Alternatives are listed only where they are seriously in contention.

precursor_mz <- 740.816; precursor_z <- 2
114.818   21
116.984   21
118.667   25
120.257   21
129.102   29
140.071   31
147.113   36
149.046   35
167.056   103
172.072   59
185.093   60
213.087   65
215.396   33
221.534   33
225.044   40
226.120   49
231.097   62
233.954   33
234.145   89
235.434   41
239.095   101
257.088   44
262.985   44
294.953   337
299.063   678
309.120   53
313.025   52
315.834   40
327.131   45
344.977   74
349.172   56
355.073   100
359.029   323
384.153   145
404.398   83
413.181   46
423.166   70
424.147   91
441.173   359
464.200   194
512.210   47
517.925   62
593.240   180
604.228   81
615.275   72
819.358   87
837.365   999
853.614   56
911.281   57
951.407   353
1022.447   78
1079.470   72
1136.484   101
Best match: ETNGGANPFEDDSK
Match probability: 99%
Alternatives: none close
Chemical formula: C60H89N17O27
Intensity explained: 52%
Protein match: Protein kinase C and casein kinase substrate in neurons protein 1 (PACSIN1, Q9BY11)
Location: 373-386
Species: Homo sapiens
Observed mass: 1479.617 Da
Interpreted peaks: {"y1-H2O": 129.10, "y1": 147.11, "internal NG": 172.07, "b2-H2O": 213.09, "b2": 231.10, "y2": 234.15, "b3-H2O": 327.13, "y3": 349.17, "b4-H2O": 384.15, "b5-H2O": 441.17, "y4": 464.20, "b6-H2O": 512.21, "y5": 593.24, "internal PFEDD": 604.23, "y7-H2O": 819.36, "y7": 837.37, "y8": 951.41, "y9": 1022.45, "y10": 1079.47, "y11": 1136.48}

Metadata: The sample originates from Homo sapiens. Fragmentation by HCD.